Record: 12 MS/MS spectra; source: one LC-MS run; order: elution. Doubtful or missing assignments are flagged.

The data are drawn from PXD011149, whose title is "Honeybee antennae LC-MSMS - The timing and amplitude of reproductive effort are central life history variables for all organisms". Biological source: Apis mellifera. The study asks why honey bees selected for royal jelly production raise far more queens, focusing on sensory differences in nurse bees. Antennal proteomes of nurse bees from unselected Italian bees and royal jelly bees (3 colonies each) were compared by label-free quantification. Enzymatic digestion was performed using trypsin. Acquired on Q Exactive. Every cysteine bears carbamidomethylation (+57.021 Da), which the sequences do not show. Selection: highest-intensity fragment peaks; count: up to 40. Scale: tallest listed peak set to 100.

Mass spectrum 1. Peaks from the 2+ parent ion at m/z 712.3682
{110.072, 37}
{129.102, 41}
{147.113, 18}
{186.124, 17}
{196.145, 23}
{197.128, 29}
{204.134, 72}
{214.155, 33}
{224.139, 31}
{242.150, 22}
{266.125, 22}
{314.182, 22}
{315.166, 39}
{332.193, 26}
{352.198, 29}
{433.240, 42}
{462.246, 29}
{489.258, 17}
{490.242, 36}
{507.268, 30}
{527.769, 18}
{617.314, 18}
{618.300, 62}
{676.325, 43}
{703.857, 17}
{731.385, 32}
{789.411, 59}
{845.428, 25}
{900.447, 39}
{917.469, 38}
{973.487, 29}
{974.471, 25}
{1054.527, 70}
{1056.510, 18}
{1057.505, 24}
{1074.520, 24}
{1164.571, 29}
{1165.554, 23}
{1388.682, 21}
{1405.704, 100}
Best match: QLQHQLNETQGK [99%]
Calculated monoisotopic mass: 1422.7215 Da
Error: +0.2 ppm
Explained intensity: 80%
Explained peaks:
imm H 110.072
y(1)-H2O 129.102
y(1) 147.113
y(2)-H2O 186.124
y(2) 204.134
a(2) 214.155
b(2)-H2O 224.139
b(2) 242.150
int. QH 266.125
y(3)-H2O 314.182
y(3)-NH3 315.166
y(3) 332.193
b(3)-H2O 352.198
y(4) 433.240
b(4)-H2O 489.258
b(4)-NH3 490.242
b(4) 507.268
y(9)++ 527.769
b(5)-H2O 617.314
b(5)-NH3 618.300
y(6) 676.325
prec-NH3++ 703.857
b(6)-NH3 731.385
y(7) 789.411
b(7)-NH3 845.428
y(8)-NH3 900.447
y(8) 917.469
b(8)-H2O 973.487
b(8)-NH3 974.471
y(9) 1054.527
y(10)-H2O 1164.571
y(10)-NH3 1165.554

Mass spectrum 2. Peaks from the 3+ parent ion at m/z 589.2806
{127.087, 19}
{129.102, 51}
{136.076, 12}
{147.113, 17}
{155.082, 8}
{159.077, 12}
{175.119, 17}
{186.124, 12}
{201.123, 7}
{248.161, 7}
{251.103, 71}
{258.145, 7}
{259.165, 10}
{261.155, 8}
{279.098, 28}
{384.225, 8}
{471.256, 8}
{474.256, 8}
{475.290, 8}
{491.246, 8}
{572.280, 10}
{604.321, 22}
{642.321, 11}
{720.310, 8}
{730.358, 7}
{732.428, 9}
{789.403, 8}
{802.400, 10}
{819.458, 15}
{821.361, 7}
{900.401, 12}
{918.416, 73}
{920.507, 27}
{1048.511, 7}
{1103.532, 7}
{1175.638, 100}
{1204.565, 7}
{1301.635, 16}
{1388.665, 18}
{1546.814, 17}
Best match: DYVSPTGKPTGGDEGSAK [99%]
Calculated monoisotopic mass: 1764.8166 Da
Error: +1.9 ppm
Explained intensity: 50%
Explained peaks:
y(1)-H2O 129.102
imm Y 136.076
y(1) 147.113
int. GK 186.124
y(2)-NH3 201.123
a(2) 251.103
b(2) 279.098
int. PTGK 384.225
y(5) 491.246
y(14)-H2O++ 642.321
y(9) 821.361
y(10)-H2O 900.401
y(10) 918.416
b(11) 1103.532
y(14) 1301.635
y(15) 1388.665
Looks chimeric with: SAVTSGTVVQTK, 2+, precursor 589.32. Ions: b(2) 159.077, y(2) 248.161, b(3) 258.145, y(4) 475.290, y(7) 732.428, y(8) 819.458, y(9) 920.507

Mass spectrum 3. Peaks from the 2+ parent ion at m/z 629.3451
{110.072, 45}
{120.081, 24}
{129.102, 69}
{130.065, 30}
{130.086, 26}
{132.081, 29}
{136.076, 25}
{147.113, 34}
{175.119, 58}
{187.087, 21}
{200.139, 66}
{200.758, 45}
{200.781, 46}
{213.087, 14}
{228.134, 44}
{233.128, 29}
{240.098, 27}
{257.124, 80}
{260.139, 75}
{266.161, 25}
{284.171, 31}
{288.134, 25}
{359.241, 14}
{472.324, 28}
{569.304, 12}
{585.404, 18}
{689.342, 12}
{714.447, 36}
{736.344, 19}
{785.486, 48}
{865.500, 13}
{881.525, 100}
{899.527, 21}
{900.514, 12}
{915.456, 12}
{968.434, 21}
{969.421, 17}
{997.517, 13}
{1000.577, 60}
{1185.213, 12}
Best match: EQTNAELLALR [99%]
Calculated monoisotopic mass: 1256.6725 Da
Error: +2.5 ppm
Explained intensity: 31%
Explained peaks:
y(1) 175.119
b(2)-H2O 240.098
y(3) 359.241
y(4) 472.324
y(5) 585.404
y(6) 714.447
y(7) 785.486
y(8)-H2O 881.525
y(8) 899.527
y(9) 1000.577

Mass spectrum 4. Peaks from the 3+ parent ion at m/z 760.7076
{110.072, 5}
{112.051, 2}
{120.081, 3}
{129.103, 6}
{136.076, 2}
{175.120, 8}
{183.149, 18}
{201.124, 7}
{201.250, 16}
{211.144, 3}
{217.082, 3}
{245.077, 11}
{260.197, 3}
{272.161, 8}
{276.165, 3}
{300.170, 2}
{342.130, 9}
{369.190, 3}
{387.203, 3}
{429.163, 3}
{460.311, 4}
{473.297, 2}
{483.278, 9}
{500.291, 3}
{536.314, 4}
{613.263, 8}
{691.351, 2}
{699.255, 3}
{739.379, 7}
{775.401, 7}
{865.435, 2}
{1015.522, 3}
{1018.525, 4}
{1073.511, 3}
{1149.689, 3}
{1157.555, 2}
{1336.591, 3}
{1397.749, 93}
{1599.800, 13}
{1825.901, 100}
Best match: DEPIPESDPNDRTPTAGLLSR [90%]
Calculated monoisotopic mass: 2279.1030 Da
Error: -0.9 ppm
Explained intensity: 70%
Explained peaks:
y(1) 175.120
int. PI-CO 183.149
int. LS 201.124
int. PI 211.144
a(2) 217.082
b(2) 245.077
b(3) 342.130
int. PESD 429.163
y(10)++ 536.314
y(19)++ 1018.525
y(13) 1397.749
y(15) 1599.800
y(17) 1825.901

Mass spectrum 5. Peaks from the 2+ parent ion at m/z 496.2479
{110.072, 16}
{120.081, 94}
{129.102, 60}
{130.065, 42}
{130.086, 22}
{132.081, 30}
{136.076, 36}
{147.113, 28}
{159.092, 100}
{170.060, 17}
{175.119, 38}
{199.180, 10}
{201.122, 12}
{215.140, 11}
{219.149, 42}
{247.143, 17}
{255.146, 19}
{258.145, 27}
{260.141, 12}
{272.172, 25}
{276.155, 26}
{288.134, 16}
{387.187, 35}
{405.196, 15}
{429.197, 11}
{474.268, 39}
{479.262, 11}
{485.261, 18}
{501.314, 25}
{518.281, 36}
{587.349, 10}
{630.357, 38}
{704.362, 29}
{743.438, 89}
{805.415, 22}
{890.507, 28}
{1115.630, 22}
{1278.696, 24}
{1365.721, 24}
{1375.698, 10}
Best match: WTWLEEK [99%]
Calculated monoisotopic mass: 990.4811 Da
Error: +0.2 ppm
Explained intensity: 36%
Explained peaks:
y(1)-H2O 129.102
y(1)-NH3 130.086
y(1) 147.113
imm W 159.092
y(2)-H2O 258.145
a(2) 260.141
y(2) 276.155
b(2) 288.134
y(3)-H2O 387.187
y(3) 405.196
y(4) 518.281
y(5) 704.362
y(6) 805.415

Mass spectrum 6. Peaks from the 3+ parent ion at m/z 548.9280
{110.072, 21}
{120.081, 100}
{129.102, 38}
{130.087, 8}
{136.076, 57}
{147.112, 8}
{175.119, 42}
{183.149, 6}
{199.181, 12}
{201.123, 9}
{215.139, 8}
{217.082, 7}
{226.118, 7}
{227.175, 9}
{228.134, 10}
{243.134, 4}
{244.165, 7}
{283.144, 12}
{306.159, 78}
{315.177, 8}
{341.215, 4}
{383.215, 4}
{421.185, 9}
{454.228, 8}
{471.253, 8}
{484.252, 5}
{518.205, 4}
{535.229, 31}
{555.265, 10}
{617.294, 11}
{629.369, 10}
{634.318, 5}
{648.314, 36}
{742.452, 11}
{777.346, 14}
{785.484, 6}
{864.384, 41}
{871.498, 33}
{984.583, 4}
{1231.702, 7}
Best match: DKVQYFSELNDMR [98%]
Calculated monoisotopic mass: 1643.7614 Da
Error: +0.5 ppm
Explained intensity: 67%
Explained peaks:
imm F 120.081
imm Y 136.076
y(1) 175.119
int. EL-CO 215.139
int. SE 217.082
b(2)-H2O 226.118
int. VQ 228.134
int. EL 243.134
y(2) 306.159
y(3) 421.185
b(4)-NH3 454.228
b(4) 471.253
y(4)-NH3 518.205
y(4) 535.229
b(5)-NH3 617.294
b(5) 634.318
y(5) 648.314
y(6) 777.346
y(7) 864.384

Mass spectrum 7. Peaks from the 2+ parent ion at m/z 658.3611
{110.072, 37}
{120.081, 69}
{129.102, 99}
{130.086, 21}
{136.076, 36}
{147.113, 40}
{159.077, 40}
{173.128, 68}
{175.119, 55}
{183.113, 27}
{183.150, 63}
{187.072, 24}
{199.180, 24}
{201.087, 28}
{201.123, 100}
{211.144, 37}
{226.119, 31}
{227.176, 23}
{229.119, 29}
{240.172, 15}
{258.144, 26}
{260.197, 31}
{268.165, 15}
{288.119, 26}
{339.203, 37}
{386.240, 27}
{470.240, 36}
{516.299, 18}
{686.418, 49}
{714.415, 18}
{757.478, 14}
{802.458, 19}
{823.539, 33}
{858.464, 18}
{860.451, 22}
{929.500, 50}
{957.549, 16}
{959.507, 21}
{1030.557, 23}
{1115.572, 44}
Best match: TGEAAEVGVELIK [90%]
Calculated monoisotopic mass: 1314.7031 Da
Error: +3.5 ppm
Explained intensity: 19%
Explained peaks:
y(1)-H2O 129.102
y(1)-NH3 130.086
y(1) 147.113
b(2) 159.077
y(2) 260.197
b(3) 288.119
y(7) 757.478

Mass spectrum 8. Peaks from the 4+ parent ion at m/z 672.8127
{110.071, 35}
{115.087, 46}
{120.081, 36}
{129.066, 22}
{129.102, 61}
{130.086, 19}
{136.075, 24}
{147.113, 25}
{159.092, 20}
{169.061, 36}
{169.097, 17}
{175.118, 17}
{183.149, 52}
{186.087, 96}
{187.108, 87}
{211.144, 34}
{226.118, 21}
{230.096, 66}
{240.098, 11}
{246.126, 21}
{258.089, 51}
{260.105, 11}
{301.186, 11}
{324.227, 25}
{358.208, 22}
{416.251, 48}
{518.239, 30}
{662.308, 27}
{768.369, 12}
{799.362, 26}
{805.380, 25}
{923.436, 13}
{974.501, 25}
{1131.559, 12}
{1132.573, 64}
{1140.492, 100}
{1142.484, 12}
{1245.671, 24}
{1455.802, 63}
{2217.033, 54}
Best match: DVPCPQFHVGPWKPCDHLCGPGK [90%]
Calculated monoisotopic mass: 2687.2196 Da
Error: +0.8 ppm
Explained intensity: 36%
Explained peaks:
imm H 110.071
imm F 120.081
y(1)-H2O 129.102
y(1)-NH3 130.086
y(1) 147.113
imm W 159.092
a(2) 187.108
y(3) 301.186
y(4) 358.208
y(5) 518.239
y(10) 1140.492
y(19) 2217.033

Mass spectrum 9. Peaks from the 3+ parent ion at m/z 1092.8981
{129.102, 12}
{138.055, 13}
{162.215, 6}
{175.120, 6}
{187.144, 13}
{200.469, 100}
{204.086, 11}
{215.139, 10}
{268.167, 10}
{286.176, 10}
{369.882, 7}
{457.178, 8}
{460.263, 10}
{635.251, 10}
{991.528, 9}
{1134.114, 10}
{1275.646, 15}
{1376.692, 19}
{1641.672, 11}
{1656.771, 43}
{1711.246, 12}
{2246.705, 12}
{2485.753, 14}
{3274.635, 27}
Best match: TIAAENKPGETIGPLKPNAGEESVANLDWVR [60%]
Explained peaks:
y(1) 175.120
a(2) 187.144
b(2) 215.139
b(3)-H2O 268.167
b(3) 286.176
y(3) 460.263
y(15) 1656.771

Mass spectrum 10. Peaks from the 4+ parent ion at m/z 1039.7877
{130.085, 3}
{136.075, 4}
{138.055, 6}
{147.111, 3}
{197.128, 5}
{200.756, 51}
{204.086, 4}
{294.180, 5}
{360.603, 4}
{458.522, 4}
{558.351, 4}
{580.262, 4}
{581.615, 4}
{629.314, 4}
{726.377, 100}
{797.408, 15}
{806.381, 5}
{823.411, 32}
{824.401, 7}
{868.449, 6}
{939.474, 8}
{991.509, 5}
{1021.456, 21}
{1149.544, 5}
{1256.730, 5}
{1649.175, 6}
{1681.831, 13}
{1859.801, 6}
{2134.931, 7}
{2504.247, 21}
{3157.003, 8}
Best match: NPPQAMAIPAPTPVQQAVHIQGQEPLTASMLAAAPPQEQK [60%]
Explained peaks:
y(1)-NH3 130.085
y(1) 147.111
int. PV 197.128
y(5) 629.314
y(6) 726.377
y(7) 797.408
b(8)-NH3 806.381
b(8) 823.411
y(8) 868.449
y(9) 939.474
b(10) 991.509
b(24) 2504.247

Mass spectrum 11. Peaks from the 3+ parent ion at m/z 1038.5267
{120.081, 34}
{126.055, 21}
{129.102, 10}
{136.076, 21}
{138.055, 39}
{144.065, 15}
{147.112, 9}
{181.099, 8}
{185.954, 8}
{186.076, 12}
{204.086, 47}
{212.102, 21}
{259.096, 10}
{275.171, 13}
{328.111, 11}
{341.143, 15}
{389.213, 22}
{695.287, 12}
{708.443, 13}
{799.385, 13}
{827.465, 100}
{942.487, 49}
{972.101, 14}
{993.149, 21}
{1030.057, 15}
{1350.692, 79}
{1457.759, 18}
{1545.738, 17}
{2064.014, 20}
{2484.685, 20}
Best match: ITLQSENGILGVGSFPNESEVDPDLINAGK [60%]
Explained peaks:
imm F 120.081
y(1)-H2O 129.102
y(1) 147.112
y(3) 275.171
int. DPD 328.111
int. PNE 341.143
y(4) 389.213
y(15)++ 799.385
y(8) 827.465
y(9) 942.487

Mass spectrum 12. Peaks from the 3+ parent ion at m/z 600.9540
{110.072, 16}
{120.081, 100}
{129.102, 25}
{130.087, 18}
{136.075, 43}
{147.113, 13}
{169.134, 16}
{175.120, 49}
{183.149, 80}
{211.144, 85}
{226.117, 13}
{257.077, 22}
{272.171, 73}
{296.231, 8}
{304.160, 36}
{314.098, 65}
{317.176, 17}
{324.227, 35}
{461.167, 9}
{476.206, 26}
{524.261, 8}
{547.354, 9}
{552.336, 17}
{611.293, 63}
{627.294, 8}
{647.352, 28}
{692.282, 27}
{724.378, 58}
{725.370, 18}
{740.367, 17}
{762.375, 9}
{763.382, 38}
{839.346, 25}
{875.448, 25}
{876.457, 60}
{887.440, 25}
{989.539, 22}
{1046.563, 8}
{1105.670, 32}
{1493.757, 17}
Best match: LWEGYSLLFTDGDER [90%]
Calculated monoisotopic mass: 1799.8366 Da
Error: +2.0 ppm
Explained intensity: 31%
Explained peaks:
imm F 120.081
imm Y 136.075
y(1) 175.120
a(2) 272.171
y(2) 304.160
y(4) 476.206
y(9)-H2O++ 524.261
y(6) 692.282
y(7) 839.346